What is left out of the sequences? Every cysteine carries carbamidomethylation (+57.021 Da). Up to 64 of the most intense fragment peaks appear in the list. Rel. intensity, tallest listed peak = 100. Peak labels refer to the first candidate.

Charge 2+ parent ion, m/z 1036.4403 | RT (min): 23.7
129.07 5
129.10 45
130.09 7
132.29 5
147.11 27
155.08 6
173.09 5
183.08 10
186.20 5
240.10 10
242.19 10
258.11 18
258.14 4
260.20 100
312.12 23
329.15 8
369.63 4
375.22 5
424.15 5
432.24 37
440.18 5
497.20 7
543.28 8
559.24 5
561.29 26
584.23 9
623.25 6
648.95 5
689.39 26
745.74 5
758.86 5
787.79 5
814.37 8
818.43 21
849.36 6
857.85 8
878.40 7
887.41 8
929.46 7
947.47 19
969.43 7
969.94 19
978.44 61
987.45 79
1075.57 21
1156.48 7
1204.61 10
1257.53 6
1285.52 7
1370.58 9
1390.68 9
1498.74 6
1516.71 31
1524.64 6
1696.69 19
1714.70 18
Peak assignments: 147.11 (y1 +K) | 260.20 (y2 +L) | 375.22 (y3 +D) | 432.24 (y4 +G) | 561.29 (y5 +E) | 689.39 (y6 +K) | 818.43 (y7 +E) | 947.47 (y8 +E) | 1075.57 (y9 +K) | 1204.61 (y10 +E) | 1390.68 (y12 +GE) | 129.10 (y1-H2O) | 130.09 (y1-NH3) | 242.19 (y2-H2O) | 543.28 (y5-H2O) | 929.46 (y8-H2O) | 1516.71 (y14-H3PO4) | 758.86 (y14-H3PO4++) | 887.41 (y16-H3PO4++) | 183.08 (b2-H2O) | 312.12 (b3-H2O) | 440.18 (b4-H2O) | 497.20 (b5-H2O) | 584.23 (b6-H3PO4) | 1156.48 (b11-H3PO4) | 1285.52 (b12-H3PO4) | 1714.70 (b16-H3PO4) | 857.85 (b16-H3PO4++) | 173.09 (a2) | 987.45 (precursor-H3PO4++) | 240.10 (internal-EQ-H2O) | 258.11 (internal-EQ) | 258.14 (internal-EK) | 329.15 (internal-AEQ)
ID: EAEQGS[Phospho]GEEKEEKEGDLK (99%)
PTMs: phosphorylation on S6; Mass error: +1.4 ppm; Cleavages seen: 11 of 17; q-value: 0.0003; Organism: Mus musculus

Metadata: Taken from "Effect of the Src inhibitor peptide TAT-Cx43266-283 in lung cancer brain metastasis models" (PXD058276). The sample was taken from Mus musculus. Experimental condition: extract: phosphopeptides (titanium dioxide enrichment). The protease used was trypsin. The measurements were made on Q Exactive.